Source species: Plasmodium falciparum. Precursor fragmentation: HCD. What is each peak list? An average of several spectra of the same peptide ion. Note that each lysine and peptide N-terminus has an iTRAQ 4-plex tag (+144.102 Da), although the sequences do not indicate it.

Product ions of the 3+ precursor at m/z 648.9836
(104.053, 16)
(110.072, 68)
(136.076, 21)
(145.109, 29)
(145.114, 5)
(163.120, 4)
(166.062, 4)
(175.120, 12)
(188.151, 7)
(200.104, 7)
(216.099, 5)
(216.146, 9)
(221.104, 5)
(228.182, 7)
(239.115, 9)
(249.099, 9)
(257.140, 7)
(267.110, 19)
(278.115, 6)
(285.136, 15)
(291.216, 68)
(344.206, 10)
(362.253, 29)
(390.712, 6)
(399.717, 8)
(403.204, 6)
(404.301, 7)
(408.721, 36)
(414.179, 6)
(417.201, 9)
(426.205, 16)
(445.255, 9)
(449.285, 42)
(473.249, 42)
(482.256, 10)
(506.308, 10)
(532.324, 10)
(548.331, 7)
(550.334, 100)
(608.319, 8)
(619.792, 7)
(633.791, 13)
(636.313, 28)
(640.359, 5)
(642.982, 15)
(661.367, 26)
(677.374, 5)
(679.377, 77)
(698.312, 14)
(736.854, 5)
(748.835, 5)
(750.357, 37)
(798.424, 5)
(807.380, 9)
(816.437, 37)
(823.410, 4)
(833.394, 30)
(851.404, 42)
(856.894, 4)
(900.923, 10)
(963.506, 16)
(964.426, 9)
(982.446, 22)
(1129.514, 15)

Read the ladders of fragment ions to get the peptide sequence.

The precursor at m/z 648.9836 with charge 3+ has a neutral mass of 1943.929 Da.

y ions, from the C-terminus, starting at water plus a proton (19.018):
y1 291.216: +272.198 = K(+144.10)
y2 362.253: +71.037 = A
y3 449.285: +87.032 = S
y4 550.334: +101.049 = T
y5 679.377: +129.043 = E
y6 816.437: +137.060 = H
y7 963.506: +147.069 = F
Last y -> MH+ (whole peptide): 981.43 = an unread stretch

b ladder as read from the N-terminus, with a proton (1.007) as the base:
b1 216.146: +215.139 = A with the terminal +144.10
b2 344.206: +128.060 = Q
b3 473.249: +129.043 = E
b4 636.313: +163.064 = Y
b5 750.357: +114.044 = N
b6 851.404: +101.047 = T
b7 982.446: +131.042 = M
b8 1129.514: +147.068 = F

The peptide in the match is AQEYNTMFHETSAK, at 1943.929 Da by calculation.

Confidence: 0.99
Assigned peaks: 550.334 = y4 | 679.377 = y5 | 291.216 = y1 | 110.072 = immonium H | 851.404 = b6 | 449.285 = y3 | 473.249 = b3 | 816.437 = y6 | 750.357 = b5 | 408.721 = y6^2 | 833.394 = b6-18 | 145.109 = intact tag | 362.253 = y2 | 636.313 = b4 | 661.367 = y5-18 | 982.446 = b7 | 136.076 = immonium Y | 267.110 = HE internal | 104.053 = immonium M | 963.506 = y7 | 1129.514 = b8 | 285.136 = FH internal | 642.982 = p-18^3 | 698.312 = b10^2 | 633.791 = b9^2 | 532.324 = y4-18 | 344.206 = b2 | 482.256 = y7^2 | 964.426 = b7-18 | 445.255 = a3 | 239.115 = HE-28 internal | 249.099 = HE-18 internal | 216.146 = b1 | 399.717 = y6-18^2 | 608.319 = a4 | 257.140 = FH-28 internal | 188.151 = a1 | 278.115 = YN internal | 414.179 = FHE internal | 798.424 = y6-18 | 216.099 = NT internal | 736.854 = y11^2 | 748.835 = b11^2 | 856.894 = y13-17^2 | 823.410 = a6